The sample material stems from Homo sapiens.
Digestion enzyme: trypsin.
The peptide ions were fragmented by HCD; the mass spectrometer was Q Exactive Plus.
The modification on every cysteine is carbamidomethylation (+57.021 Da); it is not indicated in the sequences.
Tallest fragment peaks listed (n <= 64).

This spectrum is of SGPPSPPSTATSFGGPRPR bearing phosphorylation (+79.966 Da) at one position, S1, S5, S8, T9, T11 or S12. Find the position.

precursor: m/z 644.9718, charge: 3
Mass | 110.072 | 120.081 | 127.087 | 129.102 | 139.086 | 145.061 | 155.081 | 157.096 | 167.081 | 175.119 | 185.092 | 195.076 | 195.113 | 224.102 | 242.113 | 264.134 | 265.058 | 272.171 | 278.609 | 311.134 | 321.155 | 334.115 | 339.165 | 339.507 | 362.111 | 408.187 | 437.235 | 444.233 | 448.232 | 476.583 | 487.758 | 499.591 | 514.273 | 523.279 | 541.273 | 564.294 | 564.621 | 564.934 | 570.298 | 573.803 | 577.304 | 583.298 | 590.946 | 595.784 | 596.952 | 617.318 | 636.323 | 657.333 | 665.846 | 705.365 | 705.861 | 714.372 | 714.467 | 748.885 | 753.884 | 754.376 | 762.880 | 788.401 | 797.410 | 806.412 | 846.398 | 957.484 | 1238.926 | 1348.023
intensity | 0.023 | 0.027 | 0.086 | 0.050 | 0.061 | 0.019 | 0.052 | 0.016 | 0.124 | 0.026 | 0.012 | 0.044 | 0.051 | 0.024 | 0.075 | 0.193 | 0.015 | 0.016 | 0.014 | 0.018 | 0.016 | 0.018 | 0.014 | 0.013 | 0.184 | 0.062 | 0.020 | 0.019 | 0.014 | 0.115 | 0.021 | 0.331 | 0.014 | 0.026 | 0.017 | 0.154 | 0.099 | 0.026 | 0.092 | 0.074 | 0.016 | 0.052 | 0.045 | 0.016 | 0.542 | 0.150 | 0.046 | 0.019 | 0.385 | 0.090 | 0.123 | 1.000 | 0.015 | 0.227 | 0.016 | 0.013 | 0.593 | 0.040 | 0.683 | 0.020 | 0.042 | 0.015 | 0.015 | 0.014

The site is S5, that is, SGPPS[+79.9663]PPSTATSFGGPRPR. It is S5, and not S8, that fits y12++ at 617.318, y13++ at 665.846 and y14++ at 714.372. S5, not S1, is consistent with b2 at 145.061, b3 at 242.113 and y16++ at 846.398. y12++ at 617.318, y13++ at 665.846 and y14++ at 714.372 can be explained by S5 but not by T9.

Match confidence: high, 99%
Explained peaks: 175.119 = y1 | 272.171 = y2 | 437.235 = y8++ | 487.758 = y9++ | 523.279 = y10++ | 573.803 = y11++ | 617.318 = y12++ | 665.846 = y13++ | 714.372 = y14++ | 846.398 = y16++ | 596.952 = y17+++ | 145.061 = b2 | 242.113 = b3 | 339.165 = b4 | 957.484 = y9-NH3 | 514.273 = y10-H2O++ | 657.333 = y13-NH3++ | 705.365 = y14-H2O++ | 705.861 = y14-NH3++ | 748.885 = y15-H3PO4++ | 797.410 = y16-H3PO4++ | 224.102 = b3-H2O | 321.155 = b4-H2O | 408.187 = b5-H3PO4 | 127.087 = int(GP-CO) | 155.081 = int(GP) | 157.096 = int(PS-CO) | 167.081 = int(PS-H2O) | 185.092 = int(PS) | 195.113 = int(PP) | 265.058 = int(PS[+79.9663]) | 362.111 = int(PPS[+79.9663]) | 120.081 = immonium F